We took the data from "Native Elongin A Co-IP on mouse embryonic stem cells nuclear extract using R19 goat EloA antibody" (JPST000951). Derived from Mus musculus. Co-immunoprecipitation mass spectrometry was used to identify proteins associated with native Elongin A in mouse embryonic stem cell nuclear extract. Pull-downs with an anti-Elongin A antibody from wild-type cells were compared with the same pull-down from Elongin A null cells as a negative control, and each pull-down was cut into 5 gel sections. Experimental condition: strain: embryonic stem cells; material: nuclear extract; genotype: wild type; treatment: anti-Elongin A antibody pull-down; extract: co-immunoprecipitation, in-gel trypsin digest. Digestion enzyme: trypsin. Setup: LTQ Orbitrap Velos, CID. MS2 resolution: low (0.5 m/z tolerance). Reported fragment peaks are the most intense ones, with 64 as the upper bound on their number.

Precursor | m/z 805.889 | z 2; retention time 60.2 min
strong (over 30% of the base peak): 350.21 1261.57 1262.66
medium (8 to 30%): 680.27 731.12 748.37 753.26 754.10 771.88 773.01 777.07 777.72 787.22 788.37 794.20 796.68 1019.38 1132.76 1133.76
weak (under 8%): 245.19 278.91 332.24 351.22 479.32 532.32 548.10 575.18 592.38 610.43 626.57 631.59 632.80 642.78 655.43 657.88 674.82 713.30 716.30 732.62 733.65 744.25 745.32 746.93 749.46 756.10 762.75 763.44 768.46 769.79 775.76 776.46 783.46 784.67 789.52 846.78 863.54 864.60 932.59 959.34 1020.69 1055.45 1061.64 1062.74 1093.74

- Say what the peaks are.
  [(332.24, "y3-H2O"), (350.21, "y3"), (351.22, "y3 M+1"), (479.32, "y4"), (532.32, "b5-H2O"), (592.38, "y5"), (655.43, "y11^2"), (748.37, "y6"), (749.46, "y6 M+1"), (796.68, "prec-H2O^2"), (863.54, "b8"), (932.59, "y8"), (1019.38, "b9"), (1061.64, "y9"), (1062.74, "y9 M+1"), (1132.76, "b10"), (1133.76, "b10 M+1"), (1261.57, "b11"), (1262.66, "b11 M+1")]

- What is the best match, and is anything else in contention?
  ADDTFEALRIEPFS (confidence 0.99)

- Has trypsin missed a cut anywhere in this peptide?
  1; cleavage was missed after R9.

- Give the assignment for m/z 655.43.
  Identity of m/z 655.43: y11^2 - the last 11 residues (TFEALRIEPFS), charge 2+.